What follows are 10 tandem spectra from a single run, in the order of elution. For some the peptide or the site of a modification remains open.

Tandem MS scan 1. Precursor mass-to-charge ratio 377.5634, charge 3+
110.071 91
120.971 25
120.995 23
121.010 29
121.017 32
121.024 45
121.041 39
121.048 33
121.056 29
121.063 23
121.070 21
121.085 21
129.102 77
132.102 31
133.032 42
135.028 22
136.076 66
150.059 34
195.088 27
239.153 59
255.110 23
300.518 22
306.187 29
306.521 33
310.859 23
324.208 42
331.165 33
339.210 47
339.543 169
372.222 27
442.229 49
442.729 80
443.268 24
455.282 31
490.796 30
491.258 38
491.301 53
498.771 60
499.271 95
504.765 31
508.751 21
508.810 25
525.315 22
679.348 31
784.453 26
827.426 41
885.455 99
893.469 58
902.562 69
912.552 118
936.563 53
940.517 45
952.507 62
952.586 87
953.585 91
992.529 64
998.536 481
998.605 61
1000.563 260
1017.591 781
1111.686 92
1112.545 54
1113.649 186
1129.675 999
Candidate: no confident match

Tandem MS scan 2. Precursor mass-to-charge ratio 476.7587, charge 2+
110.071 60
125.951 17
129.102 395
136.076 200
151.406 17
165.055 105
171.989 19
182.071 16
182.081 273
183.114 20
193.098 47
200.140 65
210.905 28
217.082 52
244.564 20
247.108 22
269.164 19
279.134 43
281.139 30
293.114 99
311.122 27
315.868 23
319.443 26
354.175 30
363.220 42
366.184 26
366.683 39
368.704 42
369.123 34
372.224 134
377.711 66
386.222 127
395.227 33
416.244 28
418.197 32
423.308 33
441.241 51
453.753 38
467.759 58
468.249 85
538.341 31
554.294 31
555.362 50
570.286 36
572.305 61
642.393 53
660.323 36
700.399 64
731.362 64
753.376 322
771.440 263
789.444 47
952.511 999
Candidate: AKKLNSEY
Est. probability: 0.90
Backbone bonds with an ion: 5 of 7
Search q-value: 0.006
Protein match: Serine/threonine-protein kinase Nek9 (NEK9, Q8TD19)
Location: 198-205
Annotated peaks:
- parent, 952.511
- y6, 753.376
- y1, 182.081
- b7, 771.440
- Imm-Y, 136.076
- b7++, 386.222
- y2-H2O, 293.114
- parent-NH3++, 468.249
- b7-NH3++, 377.711
- b2, 200.140
- b6, 642.393
- y7++, 441.241
- b5, 555.362
- b4-H2O, 423.308
- b5-NH3, 538.341
- y2, 311.122
- b2-NH3, 183.114

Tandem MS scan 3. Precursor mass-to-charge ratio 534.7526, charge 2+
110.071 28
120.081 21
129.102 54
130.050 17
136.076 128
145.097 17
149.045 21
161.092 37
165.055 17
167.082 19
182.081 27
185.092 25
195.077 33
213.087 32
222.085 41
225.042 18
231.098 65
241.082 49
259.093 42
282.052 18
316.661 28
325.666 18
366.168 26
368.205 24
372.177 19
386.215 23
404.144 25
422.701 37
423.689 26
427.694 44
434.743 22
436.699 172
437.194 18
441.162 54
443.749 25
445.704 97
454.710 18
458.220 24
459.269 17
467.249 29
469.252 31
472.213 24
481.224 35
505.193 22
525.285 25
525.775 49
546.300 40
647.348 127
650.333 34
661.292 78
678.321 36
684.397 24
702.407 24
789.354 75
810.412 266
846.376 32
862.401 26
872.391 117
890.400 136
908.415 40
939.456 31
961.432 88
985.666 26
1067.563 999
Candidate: EEYTRQTAA
Est. probability: 0.98
Backbone bonds with an ion: 5 of 8
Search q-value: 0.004
Protein match: Mediator of RNA polymerase II transcription subunit 16 (MED16, Q9Y2X0)
Location: 509-517
Annotated peaks:
- y7, 810.412
- b7-H2O, 890.400
- Imm-Y, 136.076
- y6, 647.348
- b7-H2O++, 445.704
- b8-H2O, 961.432
- b5-H2O, 661.292
- b6-H2O, 789.354
- a2, 231.098
- b2-H2O, 241.082
- b2, 259.093
- b7, 908.415
- y5, 546.300
- y2, 161.092
- b8-H2O++, 481.224
- y8, 939.456
- b3-H2O, 404.144
- int TRQ-H2O, 368.205
- int TRQ, 386.215
- b4-H2O, 505.193
- b7++, 454.710

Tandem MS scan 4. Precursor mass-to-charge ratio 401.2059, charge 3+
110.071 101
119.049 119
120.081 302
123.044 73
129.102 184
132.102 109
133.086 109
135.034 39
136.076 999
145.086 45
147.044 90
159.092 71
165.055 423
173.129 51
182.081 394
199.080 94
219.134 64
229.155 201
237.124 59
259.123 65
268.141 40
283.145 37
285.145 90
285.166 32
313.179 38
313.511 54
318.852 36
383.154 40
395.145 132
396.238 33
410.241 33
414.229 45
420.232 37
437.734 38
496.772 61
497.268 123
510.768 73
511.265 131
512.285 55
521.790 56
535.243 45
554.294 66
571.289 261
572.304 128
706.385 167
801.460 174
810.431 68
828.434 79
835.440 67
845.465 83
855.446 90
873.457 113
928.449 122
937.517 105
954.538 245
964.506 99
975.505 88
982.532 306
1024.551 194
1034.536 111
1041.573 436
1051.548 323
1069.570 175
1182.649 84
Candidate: KKNTHTYFY
Est. probability: 0.65
Annotated peaks:
- Imm-Y, 136.076
- y1, 182.081
- Imm-F, 120.081
- b2++, 129.102
- b7, 873.457
- Imm-H, 110.071
- b7-H2O, 855.446
- a7, 845.465
- b8++, 510.768

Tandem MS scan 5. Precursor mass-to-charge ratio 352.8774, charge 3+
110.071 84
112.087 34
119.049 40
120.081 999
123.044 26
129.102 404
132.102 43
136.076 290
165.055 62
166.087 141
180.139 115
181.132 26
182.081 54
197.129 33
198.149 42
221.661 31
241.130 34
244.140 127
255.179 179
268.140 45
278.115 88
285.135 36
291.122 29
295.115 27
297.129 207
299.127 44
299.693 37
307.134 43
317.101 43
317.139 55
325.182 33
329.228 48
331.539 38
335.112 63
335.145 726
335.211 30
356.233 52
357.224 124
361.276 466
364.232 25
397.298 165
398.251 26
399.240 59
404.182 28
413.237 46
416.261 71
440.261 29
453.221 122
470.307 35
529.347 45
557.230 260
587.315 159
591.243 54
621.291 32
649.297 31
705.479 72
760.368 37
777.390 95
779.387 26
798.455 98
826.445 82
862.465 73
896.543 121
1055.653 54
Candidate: SRILQAVQAA
Est. probability: 0.75
Annotated peaks:
- y6, 587.315
- b2, 244.140
- b3, 357.224
- b8, 896.543
- a3, 329.228
- b5++, 299.693
- b4, 470.307
- Imm-R-NH3, 112.087
- b6++, 335.211
- b8-NH3++, 440.261

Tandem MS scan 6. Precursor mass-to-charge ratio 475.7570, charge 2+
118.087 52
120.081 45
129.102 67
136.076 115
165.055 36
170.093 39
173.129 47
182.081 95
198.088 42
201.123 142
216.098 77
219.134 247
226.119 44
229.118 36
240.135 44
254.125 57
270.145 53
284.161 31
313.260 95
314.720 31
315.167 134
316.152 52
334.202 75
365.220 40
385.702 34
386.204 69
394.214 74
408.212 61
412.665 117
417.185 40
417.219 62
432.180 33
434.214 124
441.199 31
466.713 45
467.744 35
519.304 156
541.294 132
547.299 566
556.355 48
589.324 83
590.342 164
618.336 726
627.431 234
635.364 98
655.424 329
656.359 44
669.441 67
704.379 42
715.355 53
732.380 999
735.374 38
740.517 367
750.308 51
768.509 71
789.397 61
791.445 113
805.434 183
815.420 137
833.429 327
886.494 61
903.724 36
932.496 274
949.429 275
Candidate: NRYIANTV
Est. probability: 0.90
Backbone bonds with an ion: 5 of 7
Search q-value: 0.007
Protein match: Dolichyl-diphosphooligosaccharide--protein glycosyltransferase subunit 2 (RPN2, P04844)
Location: 356-363
Annotated peaks:
- b6, 732.380
- b5, 618.336
- b4, 547.299
- b7, 833.429
- y2, 219.134
- a7, 805.434
- a5, 590.342
- a4, 519.304
- y2-H2O, 201.123
- b7-H2O, 815.420
- y3-H2O, 315.167
- b3, 434.214
- Imm-Y, 136.076
- int NT, 216.098
- y4-H2O, 386.204
- b7++, 417.219
- b7-H2O++, 408.212
- b2-NH3, 254.125
- b6-NH3, 715.355
- y3-NH3, 316.152
- y1, 118.087
- int NT-H2O, 198.088
- b3-NH3, 417.185

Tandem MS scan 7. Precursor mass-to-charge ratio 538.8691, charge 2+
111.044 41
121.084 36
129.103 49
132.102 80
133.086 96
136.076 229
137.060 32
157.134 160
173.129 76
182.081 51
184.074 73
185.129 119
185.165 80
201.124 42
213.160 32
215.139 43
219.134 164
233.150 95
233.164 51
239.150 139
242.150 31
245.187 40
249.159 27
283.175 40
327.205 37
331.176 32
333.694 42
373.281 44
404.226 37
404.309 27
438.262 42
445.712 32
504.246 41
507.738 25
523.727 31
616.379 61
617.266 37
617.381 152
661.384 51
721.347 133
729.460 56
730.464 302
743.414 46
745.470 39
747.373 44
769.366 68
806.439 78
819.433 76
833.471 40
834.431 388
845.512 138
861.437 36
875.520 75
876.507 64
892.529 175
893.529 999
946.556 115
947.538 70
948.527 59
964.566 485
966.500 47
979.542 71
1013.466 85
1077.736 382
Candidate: unassigned
A peptide near this m/z would explain some peaks: LAYLRLNTL [z=2] - y1 132.102, b2 185.129, y2 233.150, y5 616.379, b5 617.381, y6 729.460, b6 730.464, y7 892.529

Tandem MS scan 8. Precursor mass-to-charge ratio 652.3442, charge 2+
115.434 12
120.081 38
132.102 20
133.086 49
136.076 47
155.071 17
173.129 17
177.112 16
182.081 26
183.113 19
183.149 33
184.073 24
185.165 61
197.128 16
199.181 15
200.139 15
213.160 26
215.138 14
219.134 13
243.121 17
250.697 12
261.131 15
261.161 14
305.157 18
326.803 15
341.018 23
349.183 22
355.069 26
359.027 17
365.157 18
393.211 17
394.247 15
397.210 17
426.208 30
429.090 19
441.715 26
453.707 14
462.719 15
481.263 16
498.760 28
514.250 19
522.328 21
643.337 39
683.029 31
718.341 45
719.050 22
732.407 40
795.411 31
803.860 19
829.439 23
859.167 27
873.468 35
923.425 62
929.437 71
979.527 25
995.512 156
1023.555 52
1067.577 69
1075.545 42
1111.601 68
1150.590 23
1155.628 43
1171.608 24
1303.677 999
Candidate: not identified

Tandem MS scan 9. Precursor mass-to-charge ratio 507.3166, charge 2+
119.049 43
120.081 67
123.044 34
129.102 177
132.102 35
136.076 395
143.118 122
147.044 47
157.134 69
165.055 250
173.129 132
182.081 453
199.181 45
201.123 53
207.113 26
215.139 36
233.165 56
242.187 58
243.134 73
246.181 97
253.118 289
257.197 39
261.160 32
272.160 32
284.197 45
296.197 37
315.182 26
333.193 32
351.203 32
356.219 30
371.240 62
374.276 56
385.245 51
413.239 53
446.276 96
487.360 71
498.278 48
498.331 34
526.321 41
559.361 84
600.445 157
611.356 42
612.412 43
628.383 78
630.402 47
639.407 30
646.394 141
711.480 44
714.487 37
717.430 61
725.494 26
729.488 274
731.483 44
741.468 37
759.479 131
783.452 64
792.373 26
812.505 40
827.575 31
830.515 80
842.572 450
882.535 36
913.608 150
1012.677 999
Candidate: not identified
A peptide near this m/z would explain some peaks: GLIEILKKV [z=2] - y2 246.181, b3 284.197, y3 374.276, b4 413.239, y4 487.360, b5 526.321, y5 600.445, b6 639.407, y6 729.488, y7 842.572

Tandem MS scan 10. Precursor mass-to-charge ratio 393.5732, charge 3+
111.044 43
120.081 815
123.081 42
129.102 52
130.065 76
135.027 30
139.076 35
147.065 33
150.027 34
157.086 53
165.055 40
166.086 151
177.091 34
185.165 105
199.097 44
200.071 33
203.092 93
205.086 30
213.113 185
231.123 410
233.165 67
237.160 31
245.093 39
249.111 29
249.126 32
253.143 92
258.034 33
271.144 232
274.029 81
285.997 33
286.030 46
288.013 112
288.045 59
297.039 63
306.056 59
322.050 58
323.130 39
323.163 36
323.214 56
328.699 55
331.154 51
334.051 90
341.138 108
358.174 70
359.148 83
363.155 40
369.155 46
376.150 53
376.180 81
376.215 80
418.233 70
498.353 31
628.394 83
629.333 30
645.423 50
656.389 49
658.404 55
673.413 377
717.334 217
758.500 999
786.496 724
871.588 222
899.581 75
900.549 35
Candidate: KQRLFIINF
Est. probability: 0.85
Backbone bonds with an ion: 4 of 8
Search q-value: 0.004
Protein match: Acyltransferase PGAP2 (PGAP2, Q9UHJ9)
Location: 183-191
Annotated peaks:
- a6, 758.500
- b2-H2O++, 120.081
- b6, 786.496
- b5, 673.413
- a7, 871.588
- y1, 166.086
- y3-NH3, 376.180
- b7, 899.581
- b5-NH3++, 328.699
- a5, 645.423
- b5-NH3, 656.389

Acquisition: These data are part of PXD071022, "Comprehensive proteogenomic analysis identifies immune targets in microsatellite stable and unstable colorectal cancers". Organism: Homo sapiens. Conditions of this sample: material: primary tumor tissue (colon); clinical group: colorectal adenocarcinoma; extract: HLA class I peptides (W6/32 immunoprecipitation). Digestion protocol: none (no protease). The mass spectrometer used for acquisition was Orbitrap Ascend.